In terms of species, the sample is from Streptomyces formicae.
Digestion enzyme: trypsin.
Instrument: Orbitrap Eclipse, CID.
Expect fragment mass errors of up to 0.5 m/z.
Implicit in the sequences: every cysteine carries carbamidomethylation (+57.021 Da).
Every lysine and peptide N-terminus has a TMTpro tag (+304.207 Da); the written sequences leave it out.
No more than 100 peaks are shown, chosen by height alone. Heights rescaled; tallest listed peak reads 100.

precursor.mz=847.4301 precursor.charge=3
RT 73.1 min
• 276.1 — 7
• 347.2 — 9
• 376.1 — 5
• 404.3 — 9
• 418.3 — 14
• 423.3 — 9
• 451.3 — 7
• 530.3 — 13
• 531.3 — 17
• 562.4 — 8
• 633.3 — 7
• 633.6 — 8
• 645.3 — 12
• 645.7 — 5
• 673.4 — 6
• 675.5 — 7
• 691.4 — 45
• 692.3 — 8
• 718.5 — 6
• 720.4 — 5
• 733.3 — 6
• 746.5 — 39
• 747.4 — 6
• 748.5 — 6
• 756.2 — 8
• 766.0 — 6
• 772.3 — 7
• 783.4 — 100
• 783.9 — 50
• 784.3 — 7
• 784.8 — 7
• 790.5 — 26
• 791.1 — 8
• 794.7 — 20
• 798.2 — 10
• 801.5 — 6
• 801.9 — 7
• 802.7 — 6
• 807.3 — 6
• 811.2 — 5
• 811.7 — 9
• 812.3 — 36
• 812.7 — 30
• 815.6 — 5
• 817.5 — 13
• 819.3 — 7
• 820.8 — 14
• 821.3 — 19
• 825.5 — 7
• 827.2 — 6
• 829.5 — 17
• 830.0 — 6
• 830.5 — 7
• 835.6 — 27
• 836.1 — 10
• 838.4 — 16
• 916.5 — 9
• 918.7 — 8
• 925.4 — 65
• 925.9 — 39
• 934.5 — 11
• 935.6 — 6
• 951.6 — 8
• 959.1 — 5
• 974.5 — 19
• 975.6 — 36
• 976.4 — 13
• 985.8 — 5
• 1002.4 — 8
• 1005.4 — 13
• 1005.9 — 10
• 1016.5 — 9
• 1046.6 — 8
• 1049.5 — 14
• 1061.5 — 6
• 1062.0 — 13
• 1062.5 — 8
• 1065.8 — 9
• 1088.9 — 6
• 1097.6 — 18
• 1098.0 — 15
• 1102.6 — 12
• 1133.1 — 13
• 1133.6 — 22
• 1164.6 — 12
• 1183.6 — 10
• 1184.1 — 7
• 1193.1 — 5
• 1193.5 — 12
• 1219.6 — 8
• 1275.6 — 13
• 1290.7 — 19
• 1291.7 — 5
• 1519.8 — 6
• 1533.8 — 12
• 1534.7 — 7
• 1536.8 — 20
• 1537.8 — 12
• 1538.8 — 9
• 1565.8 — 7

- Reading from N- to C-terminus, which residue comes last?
  Arginine, R.

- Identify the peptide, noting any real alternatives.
  AADLAVEQYDNAGQVCLAATR
Est. probability: 99%

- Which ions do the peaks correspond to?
  276.1 (y(2)+), 347.2 (y(3)+), 418.3 (y(4)+), 531.3 (y(5)+), 691.4 (y(6)+), 790.5 (y(7)+), 975.6 (y(9)+), 1046.6 (y(10)+), 1275.6 (y(12)+), 376.1 (b(1)+), 562.4 (b(3)+), 675.5 (b(4)+), 746.5 (b(5)+), 423.3 (b(6)++), 974.5 (b(7)+), 1102.6 (b(8)+), 1565.8 (b(12)+), 783.4 (b(12)++), 812.3 (b(13)++), 925.4 (b(15)++), 1005.4 (b(16)++), 1062.0 (b(17)++), 1097.6 (b(18)++), 1133.1 (b(19)++), 1183.6 (b(20)++), 673.4 (y(6)-H2O+), 916.5 (b(15)-H2O++), 718.5 (a(5)+), 817.5 (a(6)+), 692.3 (y(6)+ M+1), 747.4 (b(5)+ M+1), 976.4 (y(9)+ M+1)

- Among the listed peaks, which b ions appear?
  b1, b3, b4, b5, b6, b7, b8, b12, b13, b15, b16, b17, b18, b19 and b20.